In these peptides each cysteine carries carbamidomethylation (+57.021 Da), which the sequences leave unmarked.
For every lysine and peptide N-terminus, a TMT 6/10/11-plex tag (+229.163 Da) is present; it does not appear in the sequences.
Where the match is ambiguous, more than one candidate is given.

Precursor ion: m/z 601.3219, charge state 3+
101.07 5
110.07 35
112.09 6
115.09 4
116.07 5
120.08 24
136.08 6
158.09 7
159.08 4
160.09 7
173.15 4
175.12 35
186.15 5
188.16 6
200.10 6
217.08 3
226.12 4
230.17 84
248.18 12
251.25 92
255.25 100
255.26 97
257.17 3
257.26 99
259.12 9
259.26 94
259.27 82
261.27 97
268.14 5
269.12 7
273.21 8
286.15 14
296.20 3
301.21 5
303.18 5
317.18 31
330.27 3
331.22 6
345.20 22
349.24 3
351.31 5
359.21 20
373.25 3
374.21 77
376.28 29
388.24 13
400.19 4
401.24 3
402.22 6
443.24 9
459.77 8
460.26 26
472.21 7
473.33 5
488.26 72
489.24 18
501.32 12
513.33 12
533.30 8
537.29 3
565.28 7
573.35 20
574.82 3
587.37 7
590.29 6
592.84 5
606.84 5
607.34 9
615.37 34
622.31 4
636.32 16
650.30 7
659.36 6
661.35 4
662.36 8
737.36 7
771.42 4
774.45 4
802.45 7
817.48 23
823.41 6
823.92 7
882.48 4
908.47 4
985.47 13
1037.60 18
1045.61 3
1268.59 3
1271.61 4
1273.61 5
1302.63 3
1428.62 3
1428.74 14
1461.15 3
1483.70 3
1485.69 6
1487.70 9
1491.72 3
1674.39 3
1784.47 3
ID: DKDTFFTN(deam)AQR
Match confidence: 99%
Lower-ranked matches: none in contention
Monoisotopic mass: 1800.9412 Da
Matched intensity: 23%
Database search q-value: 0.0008
Organism: Mytilus galloprovincialis
Order not fixed by the main ion series: K2-D3
Annotated peaks:
101.07 → Q immonium
112.09 → R-17 immonium
120.08 → F immonium
158.09 → y1-17
175.12 → y1
230.17 → cleaved tag
286.15 → y2-17
303.18 → y2
345.20 → b1
374.21 → y3
459.77 → b4^2
472.21 → y4-17
489.24 → y4
533.30 → b5^2
590.29 → y5
606.84 → b6^2
737.36 → y6
817.48 → b3
985.47 → y8
1428.74 → b8

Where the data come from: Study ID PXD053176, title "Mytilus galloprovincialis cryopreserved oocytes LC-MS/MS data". Organism: Mytilus galloprovincialis. Experimental condition: material: oocytes; multiplexed conditions: seawater control, DMSO 1.5 M, ethylene glycol 1.5 M, each cryoprotectant with flash freezing or monitored slow freezing; fraction: 4. The digesting enzyme was trypsin. Data were collected on LTQ Orbitrap Elite.